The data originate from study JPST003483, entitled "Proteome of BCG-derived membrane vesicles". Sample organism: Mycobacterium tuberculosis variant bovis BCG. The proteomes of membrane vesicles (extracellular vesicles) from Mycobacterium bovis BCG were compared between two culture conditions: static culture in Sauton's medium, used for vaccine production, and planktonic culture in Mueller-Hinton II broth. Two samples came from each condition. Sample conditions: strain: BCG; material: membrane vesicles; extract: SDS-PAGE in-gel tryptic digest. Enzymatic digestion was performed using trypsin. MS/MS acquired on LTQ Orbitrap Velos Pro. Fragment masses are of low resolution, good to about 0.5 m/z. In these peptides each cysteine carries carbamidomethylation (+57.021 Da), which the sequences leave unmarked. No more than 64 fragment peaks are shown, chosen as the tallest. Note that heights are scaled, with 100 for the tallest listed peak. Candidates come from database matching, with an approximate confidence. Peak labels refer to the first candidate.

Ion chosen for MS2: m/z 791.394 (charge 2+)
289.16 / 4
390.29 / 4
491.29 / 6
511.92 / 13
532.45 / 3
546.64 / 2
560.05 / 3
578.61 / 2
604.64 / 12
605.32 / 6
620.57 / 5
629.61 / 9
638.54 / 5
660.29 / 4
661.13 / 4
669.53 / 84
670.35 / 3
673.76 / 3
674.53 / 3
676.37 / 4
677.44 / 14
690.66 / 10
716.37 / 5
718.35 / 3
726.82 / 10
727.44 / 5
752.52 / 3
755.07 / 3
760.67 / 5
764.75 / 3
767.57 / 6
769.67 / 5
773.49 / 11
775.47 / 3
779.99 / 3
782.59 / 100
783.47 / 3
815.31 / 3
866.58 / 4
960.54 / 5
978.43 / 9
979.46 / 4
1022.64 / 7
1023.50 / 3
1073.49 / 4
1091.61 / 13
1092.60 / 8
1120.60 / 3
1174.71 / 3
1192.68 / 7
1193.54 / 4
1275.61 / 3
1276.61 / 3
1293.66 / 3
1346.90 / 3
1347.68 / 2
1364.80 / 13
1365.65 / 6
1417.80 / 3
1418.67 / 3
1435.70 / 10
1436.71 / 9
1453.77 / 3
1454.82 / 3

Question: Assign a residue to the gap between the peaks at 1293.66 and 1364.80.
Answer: They sit 71.14 apart, and that matches alanine (A) (residue mass 71.04).

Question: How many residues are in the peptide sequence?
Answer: 14 residues in total.

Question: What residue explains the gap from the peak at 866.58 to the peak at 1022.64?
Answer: A difference of 156.06 is observed; it matches arginine (R), residue mass 156.10.

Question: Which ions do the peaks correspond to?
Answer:
y3 +AAK: 289.16
y4 +T: 390.29
y5 +T: 491.29
y6 +I: 604.64
y7 +Y: 767.57
y8 +V: 866.58
y9 +R: 1022.64
y9++: 511.92
y12++ +EAD: 669.53
y13++ +D: 726.82
b6: 716.37
b7 +V: 815.31
b8 +Y: 978.43
b9 +I: 1091.61
b10 +T: 1192.68
b11 +T: 1293.66
b12 +A: 1364.80
b13 +A: 1435.70
y10-NH3: 1120.60
b8-H2O: 960.54
b9-H2O: 1073.49
b10-H2O: 1174.71
b11-H2O: 1275.61
b13-H2O: 1417.80
b13-NH3: 1418.67
parent-H2O++: 782.59
b8 iso1: 979.46
y9 iso1: 1023.50
b9 iso1: 1092.60
b10 iso1: 1193.54
b12 iso1: 1365.65
b13 iso1: 1436.71

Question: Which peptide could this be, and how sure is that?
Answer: EDEADRVYITTAAK, 99%

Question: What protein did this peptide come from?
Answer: Protein translocase subunit SecA 2 (secA2, P9WGP3), residues 444 to 457.